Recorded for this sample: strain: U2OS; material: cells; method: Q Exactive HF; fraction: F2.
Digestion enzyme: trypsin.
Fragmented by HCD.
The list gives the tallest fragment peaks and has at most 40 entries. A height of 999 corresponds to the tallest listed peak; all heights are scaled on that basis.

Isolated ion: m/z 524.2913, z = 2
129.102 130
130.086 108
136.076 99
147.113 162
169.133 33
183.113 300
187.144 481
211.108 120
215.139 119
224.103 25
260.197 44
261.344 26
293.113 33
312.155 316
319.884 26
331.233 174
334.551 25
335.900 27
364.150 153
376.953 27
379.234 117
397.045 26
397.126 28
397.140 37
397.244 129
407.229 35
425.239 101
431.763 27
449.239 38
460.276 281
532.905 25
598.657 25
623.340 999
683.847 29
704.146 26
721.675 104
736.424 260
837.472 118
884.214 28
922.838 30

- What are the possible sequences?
  (pyro)-QVTLYEALK
Estimated probability: 99%

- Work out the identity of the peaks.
  129.102 y(1)-H2O | 130.086 y(1)-NH3 | 136.076 Y immonium | 147.113 y(1) | 183.113 a(2) | 187.144 internal TL-CO | 211.108 b(2) | 215.139 internal TL | 260.197 y(2) | 293.113 internal YE | 312.155 b(3) | 331.233 y(3) | 364.150 internal YEA | 397.244 a(4) | 407.229 b(4)-H2O | 425.239 b(4) | 460.276 y(4) | 623.340 y(5) | 736.424 y(6) | 837.472 y(7)

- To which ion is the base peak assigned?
  m/z: 623.340 | Ion: y(5) | Description: the last 5 residues (YEALK), charge 1+

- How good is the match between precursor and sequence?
  Error in ppm: +3.1 (calculated m/z 524.2897).

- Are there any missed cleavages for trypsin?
  There are none.